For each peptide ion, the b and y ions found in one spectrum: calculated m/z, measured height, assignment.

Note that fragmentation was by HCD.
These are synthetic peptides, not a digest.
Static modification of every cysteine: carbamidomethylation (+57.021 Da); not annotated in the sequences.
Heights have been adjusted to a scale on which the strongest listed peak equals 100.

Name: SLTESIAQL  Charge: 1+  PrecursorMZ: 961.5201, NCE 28
201.123 (Intensität 39.62) = b2+
260.160 (Intensität 50.93) = y2+
302.171 (Intensität 41.50) = b3+
331.198 (Intensität 33.96) = y3+
431.214 (Intensität 64.16) = b4+
444.282 (Intensität 18.87) = y4+
518.246 (Intensität 100.00) = b5+
531.314 (Intensität 16.98) = y5+
631.330 (Intensität 54.74) = b6+
660.356 (Intensität 5.66) = y6+
702.367 (Intensität 66.02) = b7+
761.404 (Intensität 7.55) = y7+
830.425 (Intensität 18.87) = b8+

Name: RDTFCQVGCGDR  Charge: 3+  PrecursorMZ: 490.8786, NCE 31
175.119 (Intensität 11.00) = y1+
254.103 (Intensität 3.00) = y4++
260.629 (Intensität 4.00) = b4++
272.135 (Intensität 2.00) = b2+
282.613 (Intensität 2.00) = y5++
332.148 (Intensität 1.00) = y6++
340.645 (Intensität 10.00) = b5++
347.167 (Intensität 11.00) = y3+
373.183 (Intensität 11.00) = b3+
404.674 (Intensität 1.00) = b6++
454.208 (Intensität 1.00) = b7++
507.198 (Intensität 11.00) = y4+
520.251 (Intensität 41.99) = b4+
564.219 (Intensität 100.00) = y5+
663.288 (Intensität 24.00) = y6+
680.282 (Intensität 18.01) = b5+
791.346 (Intensität 6.00) = y7+
808.341 (Intensität 27.00) = b6+
907.409 (Intensität 1.00) = b7+

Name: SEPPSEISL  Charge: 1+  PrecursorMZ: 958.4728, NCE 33
217.082 (Intensität 4.00) = b2+
314.135 (Intensität 8.00) = b3+
411.187 (Intensität 27.00) = b4+
498.219 (Intensität 2.00) = b5+
627.262 (Intensität 4.00) = b6+
645.345 (Intensität 6.00) = y6+
740.346 (Intensität 8.00) = b7+
742.398 (Intensität 100.00) = y7+
827.378 (Intensität 2.00) = b8+

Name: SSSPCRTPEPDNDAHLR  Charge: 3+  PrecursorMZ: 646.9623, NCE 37
175.071 (Intensität 24.00) = b2+
175.119 (Intensität 43.99) = y1+
213.135 (Intensität 7.00) = y3++
248.653 (Intensität 8.00) = y4++
288.203 (Intensität 13.00) = y2+
363.188 (Intensität 5.00) = y6++
425.262 (Intensität 18.01) = y3+
469.228 (Intensität 37.01) = y8++
496.299 (Intensität 81.98) = y4+
611.326 (Intensität 18.01) = y5+
675.288 (Intensität 7.00) = b6+
710.850 (Intensität 7.00) = y12++
725.369 (Intensität 60.99) = y6+
776.336 (Intensität 6.00) = b7+
790.865 (Intensität 28.00) = y13++
839.392 (Intensität 85.99) = y14++
840.396 (Intensität 58.01) = y7+
882.908 (Intensität 26.00) = y15++
926.424 (Intensität 4.00) = y16++
937.449 (Intensität 100.00) = y8+
1002.431 (Intensität 20.00) = b9+
1066.491 (Intensität 5.00) = y9+
1163.544 (Intensität 18.01) = y10+
1264.592 (Intensität 6.00) = y11+
1328.554 (Intensität 4.00) = b12+

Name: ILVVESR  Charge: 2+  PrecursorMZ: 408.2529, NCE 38
175.119 (Intensität 25.00) = y1+
227.175 (Intensität 26.00) = b2+
262.151 (Intensität 79.00) = y2+
391.194 (Intensität 16.00) = y3+
490.262 (Intensität 48.00) = y4+
589.330 (Intensität 100.00) = y5+
702.414 (Intensität 38.99) = y6+

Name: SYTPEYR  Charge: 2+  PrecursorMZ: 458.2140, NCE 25
175.119 (Intensität 2.00) = y1+
251.103 (Intensität 38.99) = b2+
282.642 (Intensität 26.00) = y4++
333.166 (Intensität 18.99) = y5++
338.182 (Intensität 12.00) = y2+
352.150 (Intensität 15.00) = b3+
449.203 (Intensität 36.01) = b4+
467.225 (Intensität 6.00) = y3+
564.278 (Intensität 100.00) = y4+
665.325 (Intensität 71.00) = y5+
828.389 (Intensität 1.00) = y6+

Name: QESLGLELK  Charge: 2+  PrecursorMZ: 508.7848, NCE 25
147.113 (Intensität 10.53) = y1+
258.108 (Intensität 12.28) = b2+
260.197 (Intensität 21.06) = y2+
336.718 (Intensität 3.51) = y6++
380.234 (Intensität 8.77) = y7++
389.239 (Intensität 17.54) = y3+
502.324 (Intensität 10.53) = y4+
559.345 (Intensität 100.00) = y5+
672.429 (Intensität 14.04) = y6+
757.373 (Intensität 1.75) = b7+
759.461 (Intensität 42.11) = y7+
888.504 (Intensität 5.26) = y8+

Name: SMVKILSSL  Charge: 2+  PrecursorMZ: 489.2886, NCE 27
132.102 (Intensität 52.00) = y1+
219.080 (Intensität 50.98) = b2+
219.134 (Intensität 50.98) = y2+
306.166 (Intensität 13.00) = y3+
318.148 (Intensität 8.00) = b3+
336.709 (Intensität 1.00) = b6++
419.250 (Intensität 3.00) = y4+
423.741 (Intensität 2.00) = b8++
445.773 (Intensität 3.00) = y8++
446.243 (Intensität 6.00) = b4+
532.334 (Intensität 6.00) = y5+
559.327 (Intensität 21.00) = b5+
660.429 (Intensität 36.01) = y6+
672.411 (Intensität 29.00) = b6+
759.497 (Intensität 100.00) = y7+
846.475 (Intensität 21.00) = b8+
890.538 (Intensität 3.00) = y8+